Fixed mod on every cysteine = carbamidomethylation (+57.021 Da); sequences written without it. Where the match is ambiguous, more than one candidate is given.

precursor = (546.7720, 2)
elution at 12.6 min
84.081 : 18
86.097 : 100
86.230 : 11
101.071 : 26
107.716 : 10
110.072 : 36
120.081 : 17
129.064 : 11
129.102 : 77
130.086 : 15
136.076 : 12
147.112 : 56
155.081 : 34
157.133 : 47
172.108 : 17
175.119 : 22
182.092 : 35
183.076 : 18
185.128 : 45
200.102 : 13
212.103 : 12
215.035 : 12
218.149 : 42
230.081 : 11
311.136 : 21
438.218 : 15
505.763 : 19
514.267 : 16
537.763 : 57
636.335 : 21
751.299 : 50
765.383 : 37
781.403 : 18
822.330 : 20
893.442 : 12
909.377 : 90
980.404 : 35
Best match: QAQEGM(+15.99)TLAK
Posterior probability: 99%
Mods: oxidation on M6
Formula: C44H77N13O17S
Calculated mass: 1091.5281 Da
Precursor error: +1.2 ppm
Intensity explained: 61%
Stretches of unproven order: Q1-A2, G5-L8
Marked peaks: 84.081: imm. K-NH3, 86.097: imm. L/I, 101.071: a1+, 129.102: y1-H2O+, 130.086: y1-NH3+, 147.112: y1+, 157.133: internal-LA-CO, 172.108: a2+, 182.092: b2-H2O+, 183.076: b2-NH3+, 185.128: internal-LA, 200.102: b2+, 218.149: y2+, 311.136: b3-NH3+, 438.218: y8-H2O++, 537.763: prec-H2O++, 636.335: y6+, 765.383: y7+, 893.442: y8+

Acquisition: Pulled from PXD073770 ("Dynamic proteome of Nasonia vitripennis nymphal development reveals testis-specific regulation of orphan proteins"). Sample species: Nasonia vitripennis. Proteolysis: trypsin. The mass spectrometer used for acquisition was Q Exactive HF.